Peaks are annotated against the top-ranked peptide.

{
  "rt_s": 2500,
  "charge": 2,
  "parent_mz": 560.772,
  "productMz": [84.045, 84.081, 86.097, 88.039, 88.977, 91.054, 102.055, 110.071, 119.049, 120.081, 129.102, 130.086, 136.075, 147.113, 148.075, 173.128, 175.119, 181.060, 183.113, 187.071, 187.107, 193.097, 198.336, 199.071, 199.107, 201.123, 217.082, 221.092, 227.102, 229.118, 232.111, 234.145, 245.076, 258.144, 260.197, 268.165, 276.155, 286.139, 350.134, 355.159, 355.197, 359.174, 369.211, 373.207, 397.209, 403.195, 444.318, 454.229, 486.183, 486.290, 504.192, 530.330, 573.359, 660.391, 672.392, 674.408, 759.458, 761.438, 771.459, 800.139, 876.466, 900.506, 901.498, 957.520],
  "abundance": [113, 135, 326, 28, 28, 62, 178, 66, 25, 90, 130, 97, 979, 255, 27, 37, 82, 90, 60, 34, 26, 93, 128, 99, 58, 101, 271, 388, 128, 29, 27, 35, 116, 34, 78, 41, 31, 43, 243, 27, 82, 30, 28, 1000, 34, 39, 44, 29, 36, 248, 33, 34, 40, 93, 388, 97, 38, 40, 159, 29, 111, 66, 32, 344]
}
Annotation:
147.113: y1
260.197: y2
444.318: y4
573.359: y5
674.408: y6
761.438: y7
876.466: y8
245.076: b2
129.102: y1-18
130.086: y1-17
88.039: a1
217.082: a2
84.045: imm E-18
84.081: imm K-17
86.097: imm L/I
102.055: imm E
Peptide call: DEDSTEALLK - 0.99
Explained intensity: 26%
Cleavages seen: 7 of 9
Source protein: Spectrin alpha chain (A0A5K4F8H0)
Observed mass: 1119.529 Da
Order not shown by the fragments: D1-E2, A7-L8

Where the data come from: Organism(s): Schistosoma mansoni. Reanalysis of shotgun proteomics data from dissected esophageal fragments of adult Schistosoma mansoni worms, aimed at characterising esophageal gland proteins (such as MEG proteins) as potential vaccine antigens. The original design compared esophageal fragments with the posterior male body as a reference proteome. Experimental condition: material: esophageal fragment of adult worm; time: adult, 45 days after mouse infection. The digest was prepared with trypsin. The mass spectrometer was Q Exactive HF.